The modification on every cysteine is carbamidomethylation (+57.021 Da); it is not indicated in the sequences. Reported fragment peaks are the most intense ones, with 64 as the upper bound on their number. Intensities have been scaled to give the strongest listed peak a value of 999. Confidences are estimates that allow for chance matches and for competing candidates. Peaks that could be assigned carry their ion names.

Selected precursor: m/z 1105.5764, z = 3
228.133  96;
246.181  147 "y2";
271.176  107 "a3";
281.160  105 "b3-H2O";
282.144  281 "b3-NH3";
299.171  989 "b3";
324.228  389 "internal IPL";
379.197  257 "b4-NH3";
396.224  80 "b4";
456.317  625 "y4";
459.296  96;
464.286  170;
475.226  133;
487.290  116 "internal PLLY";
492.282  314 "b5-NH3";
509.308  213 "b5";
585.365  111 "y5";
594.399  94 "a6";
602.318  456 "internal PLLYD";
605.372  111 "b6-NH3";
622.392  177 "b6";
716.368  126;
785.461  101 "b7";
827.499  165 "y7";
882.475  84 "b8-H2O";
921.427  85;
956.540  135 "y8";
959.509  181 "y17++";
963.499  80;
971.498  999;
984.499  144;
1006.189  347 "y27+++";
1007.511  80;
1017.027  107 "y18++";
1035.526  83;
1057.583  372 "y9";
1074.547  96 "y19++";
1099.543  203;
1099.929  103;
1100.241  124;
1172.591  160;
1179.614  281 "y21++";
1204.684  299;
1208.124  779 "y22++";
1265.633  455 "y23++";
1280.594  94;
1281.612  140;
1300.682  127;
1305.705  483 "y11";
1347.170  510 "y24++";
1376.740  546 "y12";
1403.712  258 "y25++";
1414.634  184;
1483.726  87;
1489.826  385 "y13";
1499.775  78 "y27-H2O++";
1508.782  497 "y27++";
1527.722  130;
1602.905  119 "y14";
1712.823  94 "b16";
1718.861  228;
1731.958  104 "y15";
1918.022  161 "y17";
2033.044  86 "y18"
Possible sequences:
* QGIPLLYDGPLDDGEEILATFTENKEPIVK	0.99
Protein's organism: Nasonia vitripennis | Stretches of unproven order: Q1-I3, P10-L11, G14-E15, T20-F21, N24-K25, P27-I28, V29-K30

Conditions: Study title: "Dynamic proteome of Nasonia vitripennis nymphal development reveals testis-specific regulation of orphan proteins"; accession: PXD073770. The sample is from Nasonia vitripennis. Enzymatic digestion was performed using trypsin. Instrument for these spectra: Q Exactive HF.